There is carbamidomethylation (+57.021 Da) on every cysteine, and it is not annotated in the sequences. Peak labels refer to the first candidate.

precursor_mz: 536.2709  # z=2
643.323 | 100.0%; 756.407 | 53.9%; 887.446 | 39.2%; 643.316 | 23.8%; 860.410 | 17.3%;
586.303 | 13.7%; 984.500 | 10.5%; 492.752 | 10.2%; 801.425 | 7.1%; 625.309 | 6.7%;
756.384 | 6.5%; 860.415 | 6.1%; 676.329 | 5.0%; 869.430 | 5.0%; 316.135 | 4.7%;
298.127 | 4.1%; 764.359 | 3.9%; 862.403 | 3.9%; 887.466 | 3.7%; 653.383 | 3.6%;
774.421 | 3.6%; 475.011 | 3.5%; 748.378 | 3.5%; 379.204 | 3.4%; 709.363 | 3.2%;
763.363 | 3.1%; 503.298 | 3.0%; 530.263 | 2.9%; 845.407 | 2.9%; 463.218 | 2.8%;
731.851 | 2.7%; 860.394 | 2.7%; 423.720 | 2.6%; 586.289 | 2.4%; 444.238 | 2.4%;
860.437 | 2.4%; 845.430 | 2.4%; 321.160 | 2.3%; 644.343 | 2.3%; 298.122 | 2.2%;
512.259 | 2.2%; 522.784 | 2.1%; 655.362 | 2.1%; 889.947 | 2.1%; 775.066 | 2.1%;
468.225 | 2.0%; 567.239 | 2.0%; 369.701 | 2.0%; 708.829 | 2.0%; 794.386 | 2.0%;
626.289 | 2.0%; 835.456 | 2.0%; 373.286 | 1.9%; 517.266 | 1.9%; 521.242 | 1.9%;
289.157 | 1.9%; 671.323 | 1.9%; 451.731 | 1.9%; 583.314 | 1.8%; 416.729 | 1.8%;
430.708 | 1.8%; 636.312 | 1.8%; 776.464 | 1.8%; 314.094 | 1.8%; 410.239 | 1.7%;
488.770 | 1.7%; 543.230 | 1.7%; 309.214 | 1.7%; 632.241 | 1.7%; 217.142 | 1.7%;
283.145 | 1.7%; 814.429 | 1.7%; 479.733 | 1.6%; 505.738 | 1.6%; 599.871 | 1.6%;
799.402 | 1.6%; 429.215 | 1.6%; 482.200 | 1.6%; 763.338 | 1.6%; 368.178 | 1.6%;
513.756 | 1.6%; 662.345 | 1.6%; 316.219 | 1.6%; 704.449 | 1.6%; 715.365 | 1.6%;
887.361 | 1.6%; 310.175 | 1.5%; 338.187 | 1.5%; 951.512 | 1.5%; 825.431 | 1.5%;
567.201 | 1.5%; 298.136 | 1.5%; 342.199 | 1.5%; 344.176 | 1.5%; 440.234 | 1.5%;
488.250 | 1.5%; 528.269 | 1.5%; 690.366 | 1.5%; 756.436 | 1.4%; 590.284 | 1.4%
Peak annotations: 338.19 -> y2 +YR, 586.30 -> y4 +TF, 643.32 -> y5 +G, 756.41 -> y6 +I, 887.45 -> y7 +M, 984.50 -> y8 +P, 492.75 -> y8²⁺, 316.14 -> b3 +SPM, 429.22 -> b4 +I, 321.16 -> y2-NH3, 625.31 -> y5-H2O, 626.29 -> y5-NH3, 369.70 -> y6-H2O²⁺, 869.43 -> y7-H2O, 298.12 -> b3-H2O, 468.23 -> b5-H2O
Best candidate: SPMIGTFYR
Conf.: almost certain
PTMs: none; Chemical formula: C49H74N12O13S; Calculated mass: 1070.5219 Da; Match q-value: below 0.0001; Measured neutral mass: 1070.527 Da; Order not shown by the fragments: T6-F7, Y8-R9

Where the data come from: Sample origin: Chryseobacterium nematophagum. Recorded for this sample: material: culture supernatant (secreted proteins); genotype: wild type; time: overnight culture; extract: TCA precipitation. The protease here was trypsin. Data were collected on timsTOF HT.